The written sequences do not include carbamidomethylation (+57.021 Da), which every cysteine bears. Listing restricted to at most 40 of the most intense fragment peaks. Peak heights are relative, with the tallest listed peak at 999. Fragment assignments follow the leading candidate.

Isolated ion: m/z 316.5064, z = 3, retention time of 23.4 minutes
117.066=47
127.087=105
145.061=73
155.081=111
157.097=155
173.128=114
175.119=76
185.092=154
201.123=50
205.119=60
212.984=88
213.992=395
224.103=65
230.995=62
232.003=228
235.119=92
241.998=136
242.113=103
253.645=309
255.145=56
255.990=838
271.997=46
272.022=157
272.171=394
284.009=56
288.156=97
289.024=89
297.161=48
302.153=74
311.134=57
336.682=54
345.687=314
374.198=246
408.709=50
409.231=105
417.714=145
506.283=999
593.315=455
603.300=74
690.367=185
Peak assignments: 175.119 is y1 +R; 272.171 is y2 +P; 409.231 is y3 +H; 205.119 is y3++; 506.283 is y4 +P; 253.645 is y4++; 593.315 is y5 +S; 297.161 is y5++; 690.367 is y6 +P; 345.687 is y6++; 374.198 is y7++ +G; 417.714 is y8++ +S; 201.123 is b2 +IS; 255.145 is y2-NH3; 288.156 is y5-H2O++; 336.682 is y6-H2O++; 408.709 is y8-H2O++; 173.128 is a2; 117.066 is int(SG-CO); 127.087 is int(GP-CO); 145.061 is int(SG); 155.081 is int(GP); 157.097 is int(PS-CO); 185.092 is int(PS); 224.103 is int(SGP-H2O); 235.119 is int(PH); 242.113 is int(SGP)
ID: ISGPSPHPR
Confidence in the match: 99%
Calculated monoisotopic mass: 946.4985 Da | Precursor error: -1.2 ppm | Explained intensity: 67% | Protein: F-box only protein 42 (FBXO42, Q6P3S6) | Position in protein: 275-283 | Protein's organism: Homo sapiens | Precursor neutral mass: 946.497 Da

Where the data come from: The biological material was derived from Homo sapiens. The fragmentation method was HCD.